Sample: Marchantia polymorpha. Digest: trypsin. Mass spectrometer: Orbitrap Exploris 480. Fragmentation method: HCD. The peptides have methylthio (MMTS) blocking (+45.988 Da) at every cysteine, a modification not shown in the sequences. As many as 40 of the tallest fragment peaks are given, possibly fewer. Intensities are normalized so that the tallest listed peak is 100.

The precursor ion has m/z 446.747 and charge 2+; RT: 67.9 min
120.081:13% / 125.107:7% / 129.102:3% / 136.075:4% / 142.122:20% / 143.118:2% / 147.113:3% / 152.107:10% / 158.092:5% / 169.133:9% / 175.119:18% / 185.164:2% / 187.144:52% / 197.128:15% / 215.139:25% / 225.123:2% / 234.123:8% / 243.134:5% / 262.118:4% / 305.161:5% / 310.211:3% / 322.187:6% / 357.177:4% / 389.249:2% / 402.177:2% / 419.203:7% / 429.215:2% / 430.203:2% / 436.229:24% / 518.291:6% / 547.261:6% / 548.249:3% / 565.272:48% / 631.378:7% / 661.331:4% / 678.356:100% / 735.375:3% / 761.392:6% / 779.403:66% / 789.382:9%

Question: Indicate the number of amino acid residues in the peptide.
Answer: The peptide has 7 residues.

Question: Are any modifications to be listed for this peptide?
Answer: Modifications to report: none.

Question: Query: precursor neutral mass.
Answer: Take the m/z, subtract 1.00728, multiply what remains by 2, and you get 891.479 Da.

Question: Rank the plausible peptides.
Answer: LTLENFR, probability 0.99

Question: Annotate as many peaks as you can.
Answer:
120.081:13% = Imm-F / 125.107:7% = ? / 129.102:3% = ? / 136.075:4% = ? / 142.122:20% = ? / 143.118:2% = ? / 147.113:3% = ? / 152.107:10% = ? / 158.092:5% = y1-NH3 / 169.133:9% = ? / 175.119:18% = y1 / 185.164:2% = ? / 187.144:52% = a2 / 197.128:15% = b2-H2O / 215.139:25% = b2 / 225.123:2% = internal LE-H2O / 234.123:8% = internal NF-CO / 243.134:5% = internal LE / 262.118:4% = internal NF / 305.161:5% = y2-NH3 / 310.211:3% = b3-H2O / 322.187:6% = y2 / 357.177:4% = internal LEN / 389.249:2% = ? / 402.177:2% = ? / 419.203:7% = y3-NH3 / 429.215:2% = ? / 430.203:2% = ? / 436.229:24% = y3 / 518.291:6% = ? / 547.261:6% = y4-H2O / 548.249:3% = y4-NH3 / 565.272:48% = y4 / 631.378:7% = ? / 661.331:4% = y5-NH3 / 678.356:100% = y5 / 735.375:3% = ? / 761.392:6% = y6-H2O / 779.403:66% = y6 / 789.382:9% = ?

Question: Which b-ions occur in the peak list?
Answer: b2.

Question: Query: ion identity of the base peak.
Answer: Ion: y5. m/z: 678.356. Corresponds to the last 5 residues (LENFR), charge 1+.

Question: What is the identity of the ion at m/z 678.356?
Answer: m/z 678.356 is due to y5, that is, the last 5 residues (LENFR), charge 1+.